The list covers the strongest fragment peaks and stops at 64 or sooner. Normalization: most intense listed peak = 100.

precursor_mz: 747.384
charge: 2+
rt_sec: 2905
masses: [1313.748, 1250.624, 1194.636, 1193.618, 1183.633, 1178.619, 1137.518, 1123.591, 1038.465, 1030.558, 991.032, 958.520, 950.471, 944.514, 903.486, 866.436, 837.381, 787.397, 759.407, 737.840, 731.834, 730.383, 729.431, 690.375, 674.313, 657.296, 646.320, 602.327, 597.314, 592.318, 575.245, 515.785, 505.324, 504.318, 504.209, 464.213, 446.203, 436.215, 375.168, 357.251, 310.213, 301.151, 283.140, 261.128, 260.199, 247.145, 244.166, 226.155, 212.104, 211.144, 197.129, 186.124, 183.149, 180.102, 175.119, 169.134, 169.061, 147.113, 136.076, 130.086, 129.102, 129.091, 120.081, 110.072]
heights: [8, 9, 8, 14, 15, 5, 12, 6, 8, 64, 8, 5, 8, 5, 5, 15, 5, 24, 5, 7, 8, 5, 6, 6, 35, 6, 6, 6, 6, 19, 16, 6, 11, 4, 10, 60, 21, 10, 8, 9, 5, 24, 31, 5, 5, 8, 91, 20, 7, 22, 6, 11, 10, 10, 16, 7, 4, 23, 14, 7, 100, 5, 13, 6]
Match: DGKYPNYEAVIPK - 99%
PTMs: none; Chemical formula: C69H104N16O21; Calculated monoisotopic mass: 1492.7562 Da; Cleavages seen: 6 of 12; Neutral mass: 1492.753 Da; Termini: one end was not made by the enzyme
Fragment assignments: 147.113 y1 +K, 244.166 y2 +P, 357.251 y3 +I, 1030.558 y9, 515.785 y9(2+), 1193.618 y10 +Y, 597.314 y10(2+), 301.151 b3 +DGK, 464.213 b4 +Y, 1038.465 b9, 1137.518 b10 +V, 129.102 y1-H2O, 130.086 y1-NH3, 226.155 y2-H2O, 283.140 b3-H2O, 446.203 b4-H2O, 657.296 b6-H2O, 183.149 internal IP-CO, 186.124 internal GK, 211.144 internal IP, 212.104 internal PN, 310.213 internal VIP, 375.168 internal YPN, 504.209 internal PNYE, 575.245 internal PNYEA, 674.313 internal PNYEAV, 136.076 imm. Y

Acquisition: The material is from Maribacter sp. MAR_2009_72. The sample: strain: MAR_2009_72 (DSM 29384); material: cells; medium: HaHa_100V with 0.3 g/L casamino acids; treatment: galactose; dose: 2 g/L; time: harvest at OD600 0.25. The protease used was trypsin. Mass spectrometer: Q Exactive HF. Fragmentation method: HCD.